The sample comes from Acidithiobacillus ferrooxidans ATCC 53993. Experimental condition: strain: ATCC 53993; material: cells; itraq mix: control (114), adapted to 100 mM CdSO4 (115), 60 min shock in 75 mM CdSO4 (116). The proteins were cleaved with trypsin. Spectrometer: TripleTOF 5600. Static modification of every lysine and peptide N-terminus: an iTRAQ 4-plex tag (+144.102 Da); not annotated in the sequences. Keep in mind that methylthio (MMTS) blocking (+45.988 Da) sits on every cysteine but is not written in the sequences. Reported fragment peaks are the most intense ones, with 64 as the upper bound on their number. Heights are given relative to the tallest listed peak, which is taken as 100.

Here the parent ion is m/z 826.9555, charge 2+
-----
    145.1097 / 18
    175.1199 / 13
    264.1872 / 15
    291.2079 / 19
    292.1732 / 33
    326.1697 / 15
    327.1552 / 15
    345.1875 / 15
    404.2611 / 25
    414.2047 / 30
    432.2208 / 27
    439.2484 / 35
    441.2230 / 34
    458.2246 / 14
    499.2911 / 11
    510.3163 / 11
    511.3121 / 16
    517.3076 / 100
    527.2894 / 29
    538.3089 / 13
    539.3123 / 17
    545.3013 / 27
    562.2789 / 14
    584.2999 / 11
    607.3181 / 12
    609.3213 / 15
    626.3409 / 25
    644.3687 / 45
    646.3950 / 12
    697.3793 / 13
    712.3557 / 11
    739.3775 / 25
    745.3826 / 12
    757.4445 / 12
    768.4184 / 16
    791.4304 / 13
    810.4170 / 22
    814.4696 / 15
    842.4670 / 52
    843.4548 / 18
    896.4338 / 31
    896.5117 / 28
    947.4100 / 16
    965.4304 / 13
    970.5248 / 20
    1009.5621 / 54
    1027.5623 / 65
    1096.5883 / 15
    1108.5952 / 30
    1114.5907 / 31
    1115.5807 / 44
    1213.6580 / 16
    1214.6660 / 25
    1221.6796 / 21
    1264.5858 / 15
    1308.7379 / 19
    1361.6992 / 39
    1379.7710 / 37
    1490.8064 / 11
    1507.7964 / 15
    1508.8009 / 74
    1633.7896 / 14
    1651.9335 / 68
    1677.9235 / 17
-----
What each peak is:
175.1199 → y1
626.3409 → y5
697.3793 → y6
768.4184 → y7
1009.5621 → y10
1308.7379 → y13
1379.7710 → y14
345.1875 → b2
432.2208 → b3
545.3013 → b4
644.3687 → b5
757.4445 → b6
814.4696 → b7
441.2230 → y3-NH3
609.3213 → y5-NH3
414.2047 → b3-H2O
527.2894 → b4-H2O
145.1097 → whole tag
Putative peptide: EASIVLGAAAPAPWR (prob. 99%)
Modifications: only the fixed ones; Chemical formula: C73[13C]3H121N20[15N]O20; Theoretical neutral mass: 1651.9168 Da; Bond coverage: 11 of 14; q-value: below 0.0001; Protein: Xanthine dehydrogenase family protein subunit M (DN052_03620, A0A2W1KI76); Location: 273-287; Protein's organism: Acidithiobacillus ferrooxidans
Probably mixed in: FFVSGGAPLDAGITR (2+, m/z 826.44): y5 517.3076, b3 538.3089, y8 842.4670, y10 970.5248